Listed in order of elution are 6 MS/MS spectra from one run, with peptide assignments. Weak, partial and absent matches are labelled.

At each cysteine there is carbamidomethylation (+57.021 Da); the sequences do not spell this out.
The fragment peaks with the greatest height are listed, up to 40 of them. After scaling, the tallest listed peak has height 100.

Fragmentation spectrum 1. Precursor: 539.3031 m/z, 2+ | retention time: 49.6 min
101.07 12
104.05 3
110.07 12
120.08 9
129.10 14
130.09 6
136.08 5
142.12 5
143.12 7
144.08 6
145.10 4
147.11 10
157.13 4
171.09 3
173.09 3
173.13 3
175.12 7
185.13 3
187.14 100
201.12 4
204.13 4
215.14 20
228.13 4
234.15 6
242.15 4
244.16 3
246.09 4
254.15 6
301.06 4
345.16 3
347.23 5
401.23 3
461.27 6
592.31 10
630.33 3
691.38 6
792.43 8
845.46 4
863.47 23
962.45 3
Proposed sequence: TIATVMNLSK - 0.99
Source protein: Peroxisomal bifunctional enzyme (EHHADH, Q08426) | Organism: Homo sapiens | Residues the ladder does not order: T1-I2
Assignments: 147.11 (y1) | 234.15 (y2) | 347.23 (y3) | 461.27 (y4) | 592.31 (y5) | 691.38 (y6) | 792.43 (y7) | 863.47 (y8) | 215.14 (b2) | 129.10 (y1-H2O) | 130.09 (y1-NH3) | 845.46 (y8-H2O) | 187.14 (a2) | 145.10 (int(AT-CO)) | 157.13 (int(IA-CO)) | 173.09 (int(AT)) | 173.13 (int(TV-CO)) | 185.13 (int(IA)) | 201.12 (int(TV)) | 228.13 (int(NL)) | 246.09 (int(MN)) | 345.16 (int(VMN)) | 104.05 (immonium M)

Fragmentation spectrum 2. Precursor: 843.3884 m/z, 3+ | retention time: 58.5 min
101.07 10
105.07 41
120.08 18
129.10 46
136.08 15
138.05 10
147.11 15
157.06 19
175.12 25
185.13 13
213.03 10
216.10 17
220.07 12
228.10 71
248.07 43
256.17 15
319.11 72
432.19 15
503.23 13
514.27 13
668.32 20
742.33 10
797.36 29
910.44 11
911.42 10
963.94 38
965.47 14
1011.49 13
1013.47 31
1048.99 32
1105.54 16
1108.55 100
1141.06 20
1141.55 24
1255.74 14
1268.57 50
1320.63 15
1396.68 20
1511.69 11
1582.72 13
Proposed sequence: SCALAVSQEADKCPTLEQYAMR - 0.99
Source protein: T-complex protein 1 subunit epsilon (CCT5, P48643) | Organism: Homo sapiens | Residues the ladder does not order: S1-C2, S7-E9, Q18-M21
Assignments: 175.12 (y1) | 668.32 (y5) | 797.36 (y6) | 910.44 (y7) | 1011.49 (y8) | 1108.55 (y9) | 1268.57 (y10) | 1396.68 (y11) | 1511.69 (y12) | 1582.72 (y13) | 963.94 (y16++) | 1013.47 (y17++) | 1048.99 (y18++) | 1105.54 (y19++) | 1141.06 (y20++) | 248.07 (b2) | 319.11 (b3) | 432.19 (b4) | 503.23 (b5) | 911.42 (y15-H2O++) | 220.07 (a2) | 185.13 (int(AL)) | 216.10 (int(SQ)) | 256.17 (int(ALA)) | 101.07 (immonium Q) | 136.08 (immonium Y)

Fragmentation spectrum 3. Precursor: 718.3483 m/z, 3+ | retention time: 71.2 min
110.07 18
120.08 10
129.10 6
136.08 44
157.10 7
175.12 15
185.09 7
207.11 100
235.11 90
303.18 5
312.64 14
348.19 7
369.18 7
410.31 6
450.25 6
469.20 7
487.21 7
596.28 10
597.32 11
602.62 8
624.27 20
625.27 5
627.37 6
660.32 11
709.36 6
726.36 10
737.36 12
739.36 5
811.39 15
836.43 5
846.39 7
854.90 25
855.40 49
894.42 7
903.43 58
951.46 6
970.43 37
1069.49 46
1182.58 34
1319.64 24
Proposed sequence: AYLPSGSSAHLVDEEFFQR - 0.99
Source protein: Microtubule-associated protein 1S (MAP1S, Q66K74) | Organism: Homo sapiens | Residues the ladder does not order: A1-Y2, G6-S7, S8-A9
Assignments: 175.12 (y1) | 303.18 (y2) | 450.25 (y3) | 597.32 (y4) | 726.36 (y5) | 855.40 (y6) | 970.43 (y7) | 1069.49 (y8) | 1182.58 (y9) | 1319.64 (y10) | 660.32 (y10++) | 739.36 (y12++) | 811.39 (y14++) | 854.90 (y15++) | 903.43 (y16++) | 602.62 (y16+++) | 235.11 (b2) | 348.19 (b3) | 846.39 (y15-NH3++) | 894.42 (y16-H2O++) | 951.46 (y17-NH3++) | 207.11 (a2) | 157.10 (int(PS-CO)) | 185.09 (int(PS)) | 487.21 (int(PSGSSA)) | 110.07 (immonium H) | 120.08 (immonium F) | 136.08 (immonium Y)

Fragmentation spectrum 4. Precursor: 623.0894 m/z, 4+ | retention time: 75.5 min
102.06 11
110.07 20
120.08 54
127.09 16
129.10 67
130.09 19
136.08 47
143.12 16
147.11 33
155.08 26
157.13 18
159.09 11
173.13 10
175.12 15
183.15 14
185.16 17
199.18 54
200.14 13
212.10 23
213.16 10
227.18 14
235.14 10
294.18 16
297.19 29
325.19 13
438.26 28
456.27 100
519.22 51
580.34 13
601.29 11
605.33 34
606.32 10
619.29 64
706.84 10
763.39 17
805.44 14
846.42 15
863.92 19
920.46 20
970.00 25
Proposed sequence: IIGPGIVLSNPDRPCHQIDLFK - 0.90
Source protein: Glycine amidinotransferase, mitochondrial (GATM, P50440) | Organism: Homo sapiens | Residues the ladder does not order: G3-G5, S9-N10, P11-L20
Assignments: 147.11 (y1) | 294.18 (y2) | 763.39 (y12++) | 863.92 (y14++) | 920.46 (y15++) | 970.00 (y16++) | 227.18 (b2) | 438.26 (b5) | 129.10 (y1-H2O) | 130.09 (y1-NH3) | 199.18 (a2) | 212.10 (int(GPG)) | 325.19 (int(IGPG)) | 110.07 (immonium H) | 120.08 (immonium F)

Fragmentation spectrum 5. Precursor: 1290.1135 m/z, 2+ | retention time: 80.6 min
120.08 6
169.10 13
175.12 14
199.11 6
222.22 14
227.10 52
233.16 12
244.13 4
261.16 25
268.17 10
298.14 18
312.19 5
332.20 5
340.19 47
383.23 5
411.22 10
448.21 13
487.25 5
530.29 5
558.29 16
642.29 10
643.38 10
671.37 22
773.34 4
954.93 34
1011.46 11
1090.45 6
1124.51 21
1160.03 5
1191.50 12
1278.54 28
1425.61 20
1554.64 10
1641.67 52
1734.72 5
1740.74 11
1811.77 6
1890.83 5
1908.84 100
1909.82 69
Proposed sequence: FLAPELPAVSEFSTSETMGHSADR - 0.99
Source protein: Trifunctional enzyme subunit beta, mitochondrial (HADHB, P55084) | Organism: Homo sapiens | Residues the ladder does not order: F1-L2, P4-E5, S15-T17, G19-H20, S21-D23
Assignments: 175.12 (y1) | 448.21 (y4) | 642.29 (y6) | 773.34 (y7) | 1090.45 (y10) | 1191.50 (y11) | 1278.54 (y12) | 1425.61 (y13) | 1554.64 (y14) | 1641.67 (y15) | 1740.74 (y16) | 1811.77 (y17) | 1908.84 (y18) | 954.93 (y18++) | 1011.46 (y19++) | 1124.51 (y21++) | 1160.03 (y22++) | 261.16 (b2) | 332.20 (b3) | 558.29 (b5) | 671.37 (b6) | 1890.83 (y18-H2O) | 233.16 (a2) | 530.29 (a5) | 643.38 (a6) | 169.10 (int(AP)) | 199.11 (int(PE-CO)) | 227.10 (int(PE)) | 268.17 (int(PAV)) | 298.14 (int(APE)) | 340.19 (int(PEL)) | 411.22 (int(LAPE)) | 120.08 (immonium F)

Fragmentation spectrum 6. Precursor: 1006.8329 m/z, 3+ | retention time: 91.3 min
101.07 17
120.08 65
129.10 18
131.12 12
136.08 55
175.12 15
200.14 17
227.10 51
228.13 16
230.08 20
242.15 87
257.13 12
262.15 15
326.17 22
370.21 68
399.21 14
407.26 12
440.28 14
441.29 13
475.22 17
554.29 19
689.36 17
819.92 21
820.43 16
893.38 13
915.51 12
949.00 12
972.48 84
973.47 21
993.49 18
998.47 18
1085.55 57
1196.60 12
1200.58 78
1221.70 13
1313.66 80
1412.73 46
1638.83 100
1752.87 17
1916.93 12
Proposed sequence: IQQVFDNGSIYNPEVLDITEETLHSR as its M+1 isotope - 0.65; alternatively IQQVFDN(+0.98)GSIYNPEVLDITEETLHSR - 0.20; alternatively something else - 0.15
Source protein: Large ribosomal subunit protein uL10 (RPLP0, P05388) | Organism: Homo sapiens
Assignments for the first candidate: 175.12 (y1) | 262.15 (y2) | 399.21 (y3) | 972.48 (y8) | 1085.55 (y9) | 1200.58 (y10) | 1313.66 (y11) | 1412.73 (y12) | 1638.83 (y14) | 819.92 (y14++) | 1752.87 (y15) | 242.15 (b2) | 370.21 (b3) | 200.14 (int(QV-CO)) | 227.10 (int(PE)) | 228.13 (int(QV)) | 230.08 (int(DN)) | 326.17 (int(PEV)) | 101.07 (immonium Q) | 120.08 (immonium F) | 136.08 (immonium Y)

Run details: Sample organism: Homo sapiens. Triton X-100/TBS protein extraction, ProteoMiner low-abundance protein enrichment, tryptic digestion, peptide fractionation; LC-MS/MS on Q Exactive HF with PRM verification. Recorded for this sample: material: liver tissue; method: LC-MS/MS, Q Exactive HF. Fragmentation used: HCD.